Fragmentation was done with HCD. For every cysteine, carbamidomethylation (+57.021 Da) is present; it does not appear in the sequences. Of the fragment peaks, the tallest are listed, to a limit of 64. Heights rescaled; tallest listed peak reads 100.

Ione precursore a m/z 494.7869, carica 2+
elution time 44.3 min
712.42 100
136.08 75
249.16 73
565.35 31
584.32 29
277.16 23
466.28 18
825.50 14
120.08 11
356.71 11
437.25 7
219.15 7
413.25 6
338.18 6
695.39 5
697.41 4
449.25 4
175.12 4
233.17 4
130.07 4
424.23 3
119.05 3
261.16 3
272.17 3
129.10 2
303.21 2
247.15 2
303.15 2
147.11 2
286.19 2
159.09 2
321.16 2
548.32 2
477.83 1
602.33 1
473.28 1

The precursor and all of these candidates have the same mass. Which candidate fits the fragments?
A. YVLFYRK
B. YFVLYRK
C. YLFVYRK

(C)
Count the b and y ions that match: 5 for A, 5 for B and 10 for C.

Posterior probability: 0.99
Peak annotations:
147.11 y1
303.21 y2
466.28 y3
565.35 y4
712.42 y5
356.71 y5²⁺
825.50 y6
413.25 y6²⁺
277.16 b2
424.23 b3
129.10 y1-H2O
286.19 y2-NH3
449.25 y3-NH3
548.32 y4-NH3
695.39 y5-NH3
249.16 a2
219.15 internal-FV-CO
233.17 internal-LF-CO
247.15 internal-FV
261.16 internal-LF
120.08 imm(F)
136.08 imm(Y)